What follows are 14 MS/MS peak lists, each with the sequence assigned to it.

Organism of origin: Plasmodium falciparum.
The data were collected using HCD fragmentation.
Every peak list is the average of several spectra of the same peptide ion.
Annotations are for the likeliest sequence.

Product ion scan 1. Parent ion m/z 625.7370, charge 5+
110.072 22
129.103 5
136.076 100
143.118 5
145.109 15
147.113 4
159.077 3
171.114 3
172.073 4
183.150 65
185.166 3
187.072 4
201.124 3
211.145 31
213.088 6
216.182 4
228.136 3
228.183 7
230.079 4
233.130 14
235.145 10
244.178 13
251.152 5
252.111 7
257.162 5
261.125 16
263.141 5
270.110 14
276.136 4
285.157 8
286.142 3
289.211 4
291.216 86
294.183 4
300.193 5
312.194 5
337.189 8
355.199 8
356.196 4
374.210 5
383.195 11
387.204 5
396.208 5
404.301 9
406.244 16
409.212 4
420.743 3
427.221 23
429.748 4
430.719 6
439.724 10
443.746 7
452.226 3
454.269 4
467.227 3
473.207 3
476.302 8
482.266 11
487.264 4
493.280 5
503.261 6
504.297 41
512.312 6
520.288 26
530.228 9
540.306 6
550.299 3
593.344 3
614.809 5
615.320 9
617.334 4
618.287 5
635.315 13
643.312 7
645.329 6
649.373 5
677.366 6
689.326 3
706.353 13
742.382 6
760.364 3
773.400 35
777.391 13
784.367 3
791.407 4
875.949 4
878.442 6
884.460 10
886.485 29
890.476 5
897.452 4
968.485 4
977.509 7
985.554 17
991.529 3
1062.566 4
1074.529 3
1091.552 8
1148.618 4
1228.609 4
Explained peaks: y1 +K(+144.10) (291.216) | y2 +D (406.244) | y3 +N (520.288) | y4 +D (635.315) | y5 +A (706.353) | y6 +A (777.391) | y7 +L (890.476) | y8 +S (977.509) | y9 +N (1091.552) | y10 +H (1228.609) | y10 2+ (614.809) | y15 2+ (884.460) | b1 +(+144.10)-V (244.178) | b3 +PY (504.297) | y3-NH3 (503.261) | y4-NH3 (618.287) | y5-NH3 (689.326) | y6-NH3 (760.364) | y9-NH3 (1074.529) | y15-NH3 2+ (875.949) | a1 (216.182) | a3 (476.302) | GI-CO internal (143.118) | AD-CO internal (159.077) | GI internal (171.114) | NG internal (172.073) | PL-CO internal (183.150) | AD internal (187.072) | SL internal (201.124) | PL internal (211.145) | DN internal (230.079) | PY-CO internal (233.130) | VY-CO internal (235.145) | IH internal (251.152) | HN internal (252.111) | PY internal (261.125) | VY internal (263.141) | NGI internal (285.157) | PLT-H2O internal (294.183) | PLT internal (312.194) | YPL internal (374.210) | PLTD internal (427.221) | IHNS internal (452.226) | TDIH internal (467.227) | PLTDI internal (540.306) | PLTDIH internal (677.366) | H immonium (110.072) | Y immonium (136.076) | cleaved tag (145.109)
Candidate: (+144.10)-VPYPNGIVYPLPLTDIHNSLAADNDK(+144.10)
Probability correct: 99%

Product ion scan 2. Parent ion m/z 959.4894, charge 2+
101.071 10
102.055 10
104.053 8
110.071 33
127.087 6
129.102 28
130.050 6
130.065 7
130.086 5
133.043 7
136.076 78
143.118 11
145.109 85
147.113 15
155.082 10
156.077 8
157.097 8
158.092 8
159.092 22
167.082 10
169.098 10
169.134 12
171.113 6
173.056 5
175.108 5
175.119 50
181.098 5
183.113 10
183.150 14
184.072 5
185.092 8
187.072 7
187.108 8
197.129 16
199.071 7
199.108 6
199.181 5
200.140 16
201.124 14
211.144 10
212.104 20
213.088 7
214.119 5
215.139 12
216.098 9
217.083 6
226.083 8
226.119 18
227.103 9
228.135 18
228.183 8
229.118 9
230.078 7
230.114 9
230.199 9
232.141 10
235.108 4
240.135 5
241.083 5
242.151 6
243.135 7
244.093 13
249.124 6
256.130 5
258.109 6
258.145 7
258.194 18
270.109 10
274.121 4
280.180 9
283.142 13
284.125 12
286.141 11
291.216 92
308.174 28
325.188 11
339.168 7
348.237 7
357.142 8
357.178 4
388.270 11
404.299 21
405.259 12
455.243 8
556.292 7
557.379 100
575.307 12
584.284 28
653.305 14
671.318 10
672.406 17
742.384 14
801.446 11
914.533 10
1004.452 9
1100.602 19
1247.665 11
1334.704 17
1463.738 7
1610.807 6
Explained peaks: y1 +R (175.119) | y5 (557.379) | y6 +D (672.406) | y7 +E (801.446) | y8 +I (914.533) | y10 +GE (1100.602) | y11 +F (1247.665) | y12 +S (1334.704) | y13 +E (1463.738) | y14 +F (1610.807) | b1 +(+144.10)-Y (308.174) | b2 +F (455.243) | b3 +E (584.284) | b4 +S (671.318) | b7 +FGE (1004.452) | y1-NH3 (158.092) | b4-H2O (653.305) | a1 (280.180) | a3 (556.292) | DGI internal (286.141) | E immonium (102.055) | Y immonium (136.076) | cleaved tag (145.109)
Candidate: (+144.10)-YFESFGEIEDGIIVR
Probability correct: 99%

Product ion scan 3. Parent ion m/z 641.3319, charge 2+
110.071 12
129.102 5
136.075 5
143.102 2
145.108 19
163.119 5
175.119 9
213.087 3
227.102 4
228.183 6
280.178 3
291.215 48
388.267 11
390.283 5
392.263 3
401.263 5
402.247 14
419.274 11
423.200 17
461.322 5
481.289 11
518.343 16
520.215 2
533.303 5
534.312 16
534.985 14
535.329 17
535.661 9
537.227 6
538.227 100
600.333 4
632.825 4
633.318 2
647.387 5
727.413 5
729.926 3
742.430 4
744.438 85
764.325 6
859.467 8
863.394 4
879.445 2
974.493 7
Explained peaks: y1 +K(+144.10) (291.215) | y2 +Q (419.274) | y3 +V (518.343) | y4 +E (647.387) | y5 +P (744.438) | y6 +D (859.467) | y7 +D (974.493) | b2 +(+144.10)-YD (423.200) | b3 +D (538.227) | b5 +PE (764.325) | b6 +V (863.394) | y2-H2O (401.263) | y2-NH3 (402.247) | y5-NH3 (727.413) | b3-H2O (520.215) | a1 (280.178) | precursor-NH3 2+ (632.825) | DP internal (213.087) | PE internal (227.102) | Y immonium (136.075) | cleaved tag (145.108) | precursor-NH3 2+ M+1 (633.318)
Candidate: (+144.10)-YDDPEVQK(+144.10)
Probability correct: 99%

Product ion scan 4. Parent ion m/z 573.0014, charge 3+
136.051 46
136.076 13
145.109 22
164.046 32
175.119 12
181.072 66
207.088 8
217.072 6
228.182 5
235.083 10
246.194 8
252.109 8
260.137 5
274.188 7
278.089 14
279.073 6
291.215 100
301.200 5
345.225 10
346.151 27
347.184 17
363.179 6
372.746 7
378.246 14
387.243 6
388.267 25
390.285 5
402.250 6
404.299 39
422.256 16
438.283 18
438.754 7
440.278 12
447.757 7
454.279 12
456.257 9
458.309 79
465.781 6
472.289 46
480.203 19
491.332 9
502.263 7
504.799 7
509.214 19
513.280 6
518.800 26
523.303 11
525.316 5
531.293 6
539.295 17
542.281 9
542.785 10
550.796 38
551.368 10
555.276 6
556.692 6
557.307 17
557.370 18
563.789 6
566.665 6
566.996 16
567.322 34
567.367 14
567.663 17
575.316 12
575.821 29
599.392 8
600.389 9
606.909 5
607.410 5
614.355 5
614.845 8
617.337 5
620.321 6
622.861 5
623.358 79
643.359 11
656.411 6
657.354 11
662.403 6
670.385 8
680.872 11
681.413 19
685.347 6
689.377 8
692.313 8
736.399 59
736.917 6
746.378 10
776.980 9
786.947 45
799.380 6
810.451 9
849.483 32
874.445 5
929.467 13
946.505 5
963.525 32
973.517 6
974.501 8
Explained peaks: y1 +K(+144.10) (291.215) | y2 +I (404.299) | y3 +Y (567.367) | y5 +EN (810.451) | y6 +Y (973.517) | y7 2+ +K(+144.10) (623.358) | y8 2+ +D (680.872) | b3 +(+144.10)-VLD (472.289) | b4 2+ +K(+144.10) (372.746) | b5 2+ +Y (454.279) | b6 2+ +E (518.800) | b7 2+ +N (575.821) | b8 2+ +Y (657.354) | y1-NH3 (274.188) | y7-H2O 2+ (614.355) | y7-NH3 2+ (614.845) | precursor-H2O 3+ (566.996) | precursor-NH3 3+ (567.322) | Y immonium (136.076) | cleaved tag (145.109) | precursor-NH3 3+ M+1 (567.663)
Candidate: (+144.10)-VLDK(+144.10)YENYIK(+144.10)
Probability correct: 99%

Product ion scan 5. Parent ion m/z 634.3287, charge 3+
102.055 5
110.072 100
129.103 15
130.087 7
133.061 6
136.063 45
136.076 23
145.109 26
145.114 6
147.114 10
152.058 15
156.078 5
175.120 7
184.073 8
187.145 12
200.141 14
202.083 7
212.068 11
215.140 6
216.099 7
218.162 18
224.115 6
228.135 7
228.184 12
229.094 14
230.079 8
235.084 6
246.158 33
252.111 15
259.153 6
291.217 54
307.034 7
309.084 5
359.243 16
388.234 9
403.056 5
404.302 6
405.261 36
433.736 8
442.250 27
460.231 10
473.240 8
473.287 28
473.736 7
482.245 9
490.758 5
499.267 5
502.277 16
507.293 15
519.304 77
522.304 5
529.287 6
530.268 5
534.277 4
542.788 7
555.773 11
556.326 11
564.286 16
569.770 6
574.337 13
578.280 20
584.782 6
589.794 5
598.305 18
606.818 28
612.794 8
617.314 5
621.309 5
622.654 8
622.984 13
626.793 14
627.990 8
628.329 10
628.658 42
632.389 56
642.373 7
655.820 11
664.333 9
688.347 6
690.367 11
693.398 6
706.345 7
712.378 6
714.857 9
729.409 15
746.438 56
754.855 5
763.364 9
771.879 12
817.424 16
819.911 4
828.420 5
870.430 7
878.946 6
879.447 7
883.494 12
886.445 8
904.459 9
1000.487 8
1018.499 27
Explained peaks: y1 +K(+144.10) (291.217) | y11 2+ (664.333) | y12 2+ +T (714.857) | y13 2+ +N (771.879) | y14 2+ +I (828.420) | b1 +(+144.10)-T (246.158) | b2 +I (359.243) | b3 +N (473.287) | b4 +T (574.337) | y2-H2O (388.234) | y3-H2O (502.277) | y5-H2O (729.409) | y6-H2O 2+ (433.736) | y7-H2O 2+ (490.758) | y8-H2O 2+ (534.277) | y10-H2O 2+ (598.305) | y11-NH3 2+ (655.820) | y12-NH3 2+ (706.345) | y13-NH3 2+ (763.364) | y14-NH3 2+ (819.911) | b4-H2O (556.326) | b8-NH3 (886.445) | b9-NH3 (1000.487) | a1 (218.162) | precursor-H2O 3+ (628.329) | precursor-NH3 3+ (628.658) | GAS internal (216.099) | H immonium (110.072) | cleaved tag (145.109)
Candidate: (+144.10)-TINTNGASNHNINDK(+144.10)
Probability correct: 85%

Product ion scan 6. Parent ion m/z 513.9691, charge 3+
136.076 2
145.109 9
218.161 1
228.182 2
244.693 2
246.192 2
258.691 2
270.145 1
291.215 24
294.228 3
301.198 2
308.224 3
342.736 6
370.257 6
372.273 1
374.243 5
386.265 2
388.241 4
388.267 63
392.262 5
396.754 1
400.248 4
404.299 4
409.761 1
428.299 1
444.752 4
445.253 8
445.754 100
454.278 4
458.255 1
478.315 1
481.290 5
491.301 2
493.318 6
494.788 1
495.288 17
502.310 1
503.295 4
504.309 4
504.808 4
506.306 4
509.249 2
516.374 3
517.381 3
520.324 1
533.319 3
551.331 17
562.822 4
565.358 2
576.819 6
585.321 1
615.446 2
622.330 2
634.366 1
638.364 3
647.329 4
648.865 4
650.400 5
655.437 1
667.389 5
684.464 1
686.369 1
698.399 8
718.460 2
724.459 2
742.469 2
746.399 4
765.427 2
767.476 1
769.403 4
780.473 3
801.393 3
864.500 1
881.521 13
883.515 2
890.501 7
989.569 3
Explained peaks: y1 +K(+144.10) (291.215) | y2 +P (388.267) | y3 +Y (551.331) | y4 +V (650.400) | y5 +D (765.427) | y8 2+ +K(+144.10)VC(+57.02) (648.865) | b2 +(+144.10)-VK(+144.10) (516.374) | b2 2+ (258.691) | b3 +V (615.446) | b3 2+ (308.224) | b4 2+ +C(+57.02) (388.241) | b5 +D (890.501) | b5 2+ (445.754) | b6 +V (989.569) | b6 2+ (495.288) | b7 2+ +Y (576.819) | y2-H2O (370.257) | y3-H2O (533.319) | K(+144.10)V internal (372.273) | K(+144.10)VC(+57.02)D internal (647.329) | Y immonium (136.076) | cleaved tag (145.109)
Candidate: (+144.10)-VK(+144.10)VC(+57.02)DVYPK(+144.10)
Probability correct: 99%

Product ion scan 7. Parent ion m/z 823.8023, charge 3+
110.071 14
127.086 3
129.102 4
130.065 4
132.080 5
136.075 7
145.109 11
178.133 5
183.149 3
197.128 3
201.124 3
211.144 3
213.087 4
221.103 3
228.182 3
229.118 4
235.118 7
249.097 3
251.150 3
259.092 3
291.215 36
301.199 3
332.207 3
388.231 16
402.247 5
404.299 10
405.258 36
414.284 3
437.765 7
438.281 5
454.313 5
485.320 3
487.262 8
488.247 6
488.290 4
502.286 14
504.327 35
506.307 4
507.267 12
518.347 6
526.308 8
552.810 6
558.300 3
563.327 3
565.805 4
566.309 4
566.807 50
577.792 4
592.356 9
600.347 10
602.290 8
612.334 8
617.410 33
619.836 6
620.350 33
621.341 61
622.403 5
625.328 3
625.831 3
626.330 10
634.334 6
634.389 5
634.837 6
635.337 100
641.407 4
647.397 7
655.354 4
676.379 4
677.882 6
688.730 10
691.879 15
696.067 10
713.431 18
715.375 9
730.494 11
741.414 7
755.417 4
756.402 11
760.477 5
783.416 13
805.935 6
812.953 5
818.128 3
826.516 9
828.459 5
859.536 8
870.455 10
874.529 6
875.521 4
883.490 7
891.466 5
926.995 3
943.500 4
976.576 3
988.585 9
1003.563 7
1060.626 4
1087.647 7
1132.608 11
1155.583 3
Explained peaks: y1 +K(+144.10) (291.215) | y2 +N (405.258) | y3 +V (504.327) | y4 +L (617.410) | y5 +I (730.494) | y6 +E (859.536) | y7 +E (988.585) | y8 +V (1087.647) | b3 +(+144.10)-TK(+144.10)E (647.397) | b4 +L (760.477) | b5 +N (874.529) | b5 2+ (437.765) | b6 +E (1003.563) | b6 2+ (502.286) | b7 +E (1132.608) | b7 2+ (566.807) | b8 2+ +H (635.337) | b9 2+ +I (691.879) | b10 2+ +V (741.414) | b11 2+ +E (805.935) | b12 2+ +E (870.455) | b13 2+ +I (926.995) | y2-NH3 (388.231) | y9-NH3 2+ (592.356) | b7-NH3 2+ (558.300) | b8-H2O 2+ (626.330) | precursor-NH3 3+ (818.128) | VE-CO internal (201.124) | VE internal (229.118) | HI internal (251.150) | EE internal (259.092) | K(+144.10)E internal (402.247) | H immonium (110.071) | cleaved tag (145.109) | b5 M+1 (875.521)
Candidate: (+144.10)-TK(+144.10)ELNEEHIVEEILVNK(+144.10)
Probability correct: 99%

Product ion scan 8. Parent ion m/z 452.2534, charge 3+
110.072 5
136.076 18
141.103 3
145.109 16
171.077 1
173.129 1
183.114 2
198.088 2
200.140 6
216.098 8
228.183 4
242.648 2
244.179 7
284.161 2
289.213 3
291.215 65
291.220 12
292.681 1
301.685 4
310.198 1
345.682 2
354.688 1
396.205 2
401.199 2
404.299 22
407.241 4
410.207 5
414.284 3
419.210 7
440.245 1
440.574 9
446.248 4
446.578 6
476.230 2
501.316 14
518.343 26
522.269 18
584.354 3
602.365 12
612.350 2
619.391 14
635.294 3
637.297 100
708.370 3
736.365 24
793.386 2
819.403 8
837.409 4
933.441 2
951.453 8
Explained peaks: y1 +K(+144.10) (291.215) | y2 +I (404.299) | y3 +N (518.343) | y4 +T (619.391) | y4 2+ (310.198) | b1 +(+144.10)-V (244.179) | b2 +Y (407.241) | b3 +D (522.269) | b4 +D (637.297) | b5 +V (736.365) | b6 +T (837.409) | b7 +N (951.453) | y3-NH3 (501.316) | y4-NH3 (602.365) | y4-NH3 2+ (301.685) | b6-H2O (819.403) | b7-H2O (933.441) | a5 (708.370) | precursor-H2O 3+ (446.248) | precursor-NH3 3+ (446.578) | TN-H2O internal (198.088) | TN internal (216.098) | Y immonium (136.076) | cleaved tag (145.109)
Candidate: (+144.10)-VYDDVTNIK(+144.10)
Probability correct: 99%

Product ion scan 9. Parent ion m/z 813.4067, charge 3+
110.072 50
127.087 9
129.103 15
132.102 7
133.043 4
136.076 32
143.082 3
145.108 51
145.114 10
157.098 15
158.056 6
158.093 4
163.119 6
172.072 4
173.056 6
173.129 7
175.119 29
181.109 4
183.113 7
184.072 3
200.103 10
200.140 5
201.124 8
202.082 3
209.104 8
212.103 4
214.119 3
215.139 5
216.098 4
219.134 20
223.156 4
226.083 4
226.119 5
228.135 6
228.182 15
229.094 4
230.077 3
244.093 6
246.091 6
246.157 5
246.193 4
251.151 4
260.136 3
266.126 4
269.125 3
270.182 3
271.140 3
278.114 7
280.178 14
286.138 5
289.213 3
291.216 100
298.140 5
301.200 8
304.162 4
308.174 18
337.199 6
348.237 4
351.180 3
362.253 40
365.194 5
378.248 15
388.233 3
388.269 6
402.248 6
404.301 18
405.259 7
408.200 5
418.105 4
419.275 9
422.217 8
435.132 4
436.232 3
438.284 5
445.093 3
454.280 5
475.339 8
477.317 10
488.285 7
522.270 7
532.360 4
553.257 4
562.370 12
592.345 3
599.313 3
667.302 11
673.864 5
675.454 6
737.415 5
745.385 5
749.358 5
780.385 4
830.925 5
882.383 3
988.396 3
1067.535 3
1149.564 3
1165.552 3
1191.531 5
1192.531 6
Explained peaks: y1 +K(+144.10) (291.216) | y2 +A (362.253) | y3 +I (475.339) | y4 +S (562.370) | y5 +L (675.454) | b1 +(+144.10)-Y (308.174) | b6 (988.396) | b11 2+ (882.383) | a1 (280.178) | C(cam) immonium (133.043) | Y immonium (136.076) | cleaved tag (145.108)
Candidate: (+144.10)-YYC(+57.02)NNEMK(+144.10)ENELSIAK(+144.10)
Probability correct: 90%

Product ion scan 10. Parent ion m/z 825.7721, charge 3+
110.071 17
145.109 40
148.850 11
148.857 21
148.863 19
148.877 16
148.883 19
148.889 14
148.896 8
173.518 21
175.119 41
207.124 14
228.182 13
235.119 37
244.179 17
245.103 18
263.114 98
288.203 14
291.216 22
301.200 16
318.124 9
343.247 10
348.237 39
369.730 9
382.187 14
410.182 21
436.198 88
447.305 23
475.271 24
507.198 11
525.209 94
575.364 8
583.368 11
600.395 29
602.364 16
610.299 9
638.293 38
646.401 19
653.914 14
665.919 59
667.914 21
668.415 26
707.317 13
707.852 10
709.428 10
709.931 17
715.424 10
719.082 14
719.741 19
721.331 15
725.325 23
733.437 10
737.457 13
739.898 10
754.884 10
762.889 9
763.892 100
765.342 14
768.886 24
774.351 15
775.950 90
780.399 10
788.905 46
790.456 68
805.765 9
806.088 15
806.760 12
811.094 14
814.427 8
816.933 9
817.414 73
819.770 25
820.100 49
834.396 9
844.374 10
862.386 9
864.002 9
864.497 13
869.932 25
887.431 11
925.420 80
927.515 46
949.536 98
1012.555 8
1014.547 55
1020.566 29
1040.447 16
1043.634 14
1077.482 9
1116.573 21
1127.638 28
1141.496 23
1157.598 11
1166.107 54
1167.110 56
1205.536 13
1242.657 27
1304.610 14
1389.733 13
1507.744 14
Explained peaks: y1 +R (175.119) | y3 +TC(+57.02) (436.198) | y6 +GID (721.331) | y8 +GF (925.420) | y9 +D (1040.447) | y10 +T (1141.496) | y12 2+ +LK(+144.10) (763.892) | y14 2+ +PD (869.932) | y18 2+ (1116.573) | b1 +(+144.10)-V (244.179) | b2 +V (343.247) | b4 +TR (600.395) | b5 +H (737.457) | b7 +PD (949.536) | b7 2+ (475.271) | b9 2+ +LK(+144.10) (667.914) | b11 2+ +TD (775.950) | b16 2+ (1020.566) | y2-NH3 (318.124) | y12-H2O 2+ (754.884) | b4-NH3 (583.368) | b10-H2O 2+ (709.428) | precursor-H2O 3+ (819.770) | precursor-NH3 3+ (820.100) | DLK(+144.10)T internal (602.364) | H immonium (110.071) | cleaved tag (145.109) | b9 2+ M+1 (668.415) | b10-H2O 2+ M+1 (709.931)
Candidate: (+144.10)-VVTRHPDLK(+144.10)TDGFGIDTC(+57.02)R
Probability correct: 99%

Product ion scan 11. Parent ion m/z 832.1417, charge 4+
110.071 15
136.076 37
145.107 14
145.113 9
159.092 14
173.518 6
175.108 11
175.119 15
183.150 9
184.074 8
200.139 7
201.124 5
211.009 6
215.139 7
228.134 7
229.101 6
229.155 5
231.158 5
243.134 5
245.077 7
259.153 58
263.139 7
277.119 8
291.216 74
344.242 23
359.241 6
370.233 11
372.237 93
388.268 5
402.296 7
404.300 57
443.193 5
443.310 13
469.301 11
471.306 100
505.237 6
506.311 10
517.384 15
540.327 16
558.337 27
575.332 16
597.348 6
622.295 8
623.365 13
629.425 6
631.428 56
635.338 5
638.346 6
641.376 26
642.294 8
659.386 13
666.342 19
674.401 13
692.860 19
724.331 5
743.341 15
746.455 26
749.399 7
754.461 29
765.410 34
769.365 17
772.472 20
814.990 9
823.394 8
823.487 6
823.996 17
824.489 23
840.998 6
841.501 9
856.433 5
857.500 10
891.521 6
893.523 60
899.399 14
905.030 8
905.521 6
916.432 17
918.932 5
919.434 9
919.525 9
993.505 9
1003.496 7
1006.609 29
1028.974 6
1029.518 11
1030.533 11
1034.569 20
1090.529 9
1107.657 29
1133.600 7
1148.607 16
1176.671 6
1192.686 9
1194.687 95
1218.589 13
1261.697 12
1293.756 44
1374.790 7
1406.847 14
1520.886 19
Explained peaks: y1 +R (175.119) | y4 +SQD (505.237) | y5 +H (642.294) | y6 +T (743.341) | y7 +I (856.433) | y8 +F (1003.496) | y9 +S (1090.529) | y11 +GA (1218.589) | y17 2+ (918.932) | y19 2+ +GY (1028.974) | b2 +(+144.10)-TI (359.241) | b3 +F (506.311) | b4 +C(+57.02) (666.342) | b5 +V (765.410) | b7 +PM (993.505) | a4 (638.346) | H immonium (110.071) | Y immonium (136.076) | cleaved tag (145.107) | y17 2+ M+1 (919.434)
Candidate: (+144.10)-TIFC(+57.02)VPMFEGYGMTESLGASFITHSQDR
Probability correct: 90%

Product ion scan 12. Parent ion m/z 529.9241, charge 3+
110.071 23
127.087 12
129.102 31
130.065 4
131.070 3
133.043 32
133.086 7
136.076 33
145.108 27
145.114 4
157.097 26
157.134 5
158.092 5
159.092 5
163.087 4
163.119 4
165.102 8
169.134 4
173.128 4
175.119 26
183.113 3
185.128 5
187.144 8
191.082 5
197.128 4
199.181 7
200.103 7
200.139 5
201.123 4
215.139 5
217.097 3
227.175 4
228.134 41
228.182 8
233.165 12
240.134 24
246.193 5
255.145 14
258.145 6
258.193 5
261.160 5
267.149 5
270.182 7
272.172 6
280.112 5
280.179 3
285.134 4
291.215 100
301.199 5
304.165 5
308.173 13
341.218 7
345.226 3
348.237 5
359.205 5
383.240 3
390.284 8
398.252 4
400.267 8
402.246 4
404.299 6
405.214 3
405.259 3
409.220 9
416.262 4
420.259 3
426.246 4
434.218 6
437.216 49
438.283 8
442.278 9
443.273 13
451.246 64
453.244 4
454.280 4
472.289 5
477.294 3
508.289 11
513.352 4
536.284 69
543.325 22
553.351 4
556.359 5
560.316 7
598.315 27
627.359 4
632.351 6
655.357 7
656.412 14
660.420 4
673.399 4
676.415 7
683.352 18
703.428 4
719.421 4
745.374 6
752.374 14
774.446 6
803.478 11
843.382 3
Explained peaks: y1 +K(+144.10) (291.215) | y2 +C(+57.02) (451.246) | y3 +F (598.315) | b1 +(+144.10)-Y (308.173) | b2 +E (437.216) | b3 +V (536.284) | b4 +F (683.352) | b5 +C(+57.02) (843.382) | y2-NH3 (434.218) | a1 (280.179) | a2 (409.220) | a3 (508.289) | a4 (655.357) | C(cam) immonium (133.043) | Y immonium (136.076) | cleaved tag (145.108)
Candidate: (+144.10)-YEVFC(+57.02)FFC(+57.02)K(+144.10)
Probability correct: 99%

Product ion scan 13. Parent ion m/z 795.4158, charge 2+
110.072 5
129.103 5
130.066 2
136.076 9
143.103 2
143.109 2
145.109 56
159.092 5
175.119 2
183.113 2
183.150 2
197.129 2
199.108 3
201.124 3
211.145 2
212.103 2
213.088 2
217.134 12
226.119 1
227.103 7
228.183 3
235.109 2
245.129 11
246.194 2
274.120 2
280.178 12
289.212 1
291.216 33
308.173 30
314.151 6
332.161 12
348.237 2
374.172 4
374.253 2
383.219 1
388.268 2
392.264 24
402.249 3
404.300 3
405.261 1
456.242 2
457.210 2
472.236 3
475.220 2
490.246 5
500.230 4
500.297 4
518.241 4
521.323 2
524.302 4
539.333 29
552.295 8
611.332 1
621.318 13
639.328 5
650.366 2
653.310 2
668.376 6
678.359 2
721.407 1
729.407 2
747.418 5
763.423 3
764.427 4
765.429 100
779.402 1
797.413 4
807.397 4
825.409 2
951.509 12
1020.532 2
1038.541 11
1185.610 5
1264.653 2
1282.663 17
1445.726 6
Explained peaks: y1 +K(+144.10) (291.216) | y2 +T (392.264) | y3 +F (539.333) | y4 +E (668.376) | y5 +P (765.429) | y5 2+ (383.219) | y6 +W (951.509) | y7 +S (1038.541) | y8 +F (1185.610) | y9 +P (1282.663) | b1 +(+144.10)-Y (308.173) | b3 +PF (552.295) | b4 +S (639.328) | b5 +W (825.409) | y2-H2O (374.253) | y3-H2O (521.323) | y4-H2O (650.366) | y5-H2O (747.418) | y7-H2O (1020.532) | y9-H2O (1264.653) | b4-H2O (621.318) | b5-H2O (807.397) | a1 (280.178) | a3 (524.302) | a4 (611.332) | a5 (797.413) | PE-CO internal (199.108) | PF-CO internal (217.134) | PE internal (227.103) | FS internal (235.109) | PF internal (245.129) | SW internal (274.120) | PFS-H2O internal (314.151) | PFS internal (332.161) | PEF internal (374.172) | PEFT internal (475.220) | PFSW internal (518.241) | Y immonium (136.076) | W immonium (159.092) | cleaved tag (145.109)
Candidate: (+144.10)-YPFSWPEFTK(+144.10)
Probability correct: 99%

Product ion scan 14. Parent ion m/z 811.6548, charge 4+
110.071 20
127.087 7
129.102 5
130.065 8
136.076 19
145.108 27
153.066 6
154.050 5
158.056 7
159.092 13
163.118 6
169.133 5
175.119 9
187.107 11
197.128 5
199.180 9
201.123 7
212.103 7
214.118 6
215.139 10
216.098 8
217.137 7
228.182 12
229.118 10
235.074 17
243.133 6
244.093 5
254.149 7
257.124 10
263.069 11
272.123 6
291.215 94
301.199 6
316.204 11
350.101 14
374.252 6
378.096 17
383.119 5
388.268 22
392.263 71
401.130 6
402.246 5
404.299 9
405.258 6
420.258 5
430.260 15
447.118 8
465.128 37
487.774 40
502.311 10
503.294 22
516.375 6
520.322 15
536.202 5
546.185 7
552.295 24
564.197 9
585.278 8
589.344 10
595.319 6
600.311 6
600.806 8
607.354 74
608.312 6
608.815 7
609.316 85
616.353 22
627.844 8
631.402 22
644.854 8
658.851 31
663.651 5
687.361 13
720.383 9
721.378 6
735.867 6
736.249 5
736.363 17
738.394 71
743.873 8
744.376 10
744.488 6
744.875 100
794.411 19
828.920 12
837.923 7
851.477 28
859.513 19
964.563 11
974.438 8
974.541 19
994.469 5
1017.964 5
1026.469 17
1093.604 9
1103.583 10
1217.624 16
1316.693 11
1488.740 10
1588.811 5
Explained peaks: y1 +K(+144.10) (291.215) | y2 +T (392.263) | y3 +Q (520.322) | y4 +S (607.354) | y5 +M (738.394) | y6 +I (851.477) | y7 +L (964.563) | y8 +E (1093.604) | b2 +(+144.10)-VK(+144.10) (516.375) | b3 +D (631.402) | b3 2+ (316.204) | b4 +L (744.488) | b5 +D (859.513) | b5 2+ (430.260) | b6 +D (974.541) | b6 2+ (487.774) | b7 +E (1103.583) | b7 2+ (552.295) | b8 +N (1217.624) | b8 2+ (609.316) | b9 +V (1316.693) | b9 2+ (658.851) | b10 2+ +G (687.361) | b11 +D (1488.740) | b11 2+ (744.875) | b12 2+ +V (794.411) | b13 2+ +S (837.923) | b16 2+ +M(+15.99)DD (1026.469) | y2-H2O (374.252) | y3-H2O (502.311) | y3-NH3 (503.294) | y4-H2O (589.344) | y5-H2O (720.383) | b8-H2O 2+ (600.311) | b8-NH3 2+ (600.806) | b11-H2O 2+ (735.867) | b11-NH3 2+ (736.363) | b16-NH3 2+ (1017.964) | VS internal (187.107) | DL-CO internal (201.123) | NV internal (214.118) | EL-CO internal (215.139) | SQ internal (216.098) | DL internal (229.118) | SM(+15.99) internal (235.074) | EL internal (243.133) | EN internal (244.093) | M(+15.99)D internal (263.069) | VGD internal (272.123) | SM(+15.99)D internal (350.101) | M(+15.99)DD internal (378.096) | SM(+15.99)DD internal (465.128) | cleaved tag (145.108) | y5-H2O M+1 (721.378)
Candidate: (+144.10)-VK(+144.10)DLDDENVGDVSM(+15.99)DDVELIMSQTK(+144.10)
Probability correct: 99%